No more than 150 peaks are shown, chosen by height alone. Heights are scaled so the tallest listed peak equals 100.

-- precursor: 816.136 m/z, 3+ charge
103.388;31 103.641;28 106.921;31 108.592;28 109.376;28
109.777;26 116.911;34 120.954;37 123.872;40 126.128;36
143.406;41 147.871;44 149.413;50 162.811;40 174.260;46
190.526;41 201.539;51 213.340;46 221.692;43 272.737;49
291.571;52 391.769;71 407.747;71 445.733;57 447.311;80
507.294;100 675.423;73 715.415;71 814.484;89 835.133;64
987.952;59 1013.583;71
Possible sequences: {"(tmt)-SGELVVQALEQFAAVVEAK(tmt)": "good"}
Mods: a TMT 6/10/11-plex tag on the N-terminus and a TMT 6/10/11-plex tag on K19; Formula: C105[13C]8H186N24[15N]2O33; Calculated monoisotopic mass: 2445.3885 Da; Protein match: Very long-chain specific acyl-CoA dehydrogenase, mitochondrial (ACADVL, A0ABI7XNW4); Protein's organism: Felis catus; Order taken from the database: S1-V5, Q7-A8, L9-V15, V16-E17, A18-K19
Annotation: 126.128 tag reporter; 447.311 y2; 675.423 y4; 715.415 b5; 814.484 b6; 1013.583 b8

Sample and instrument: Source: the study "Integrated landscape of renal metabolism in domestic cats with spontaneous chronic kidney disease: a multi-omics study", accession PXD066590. Species sampled: Felis catus. Conditions of this sample: material: kidney cortex. Enzyme used for proteolysis: trypsin. Mass spectrometer used: Orbitrap Fusion Lumos.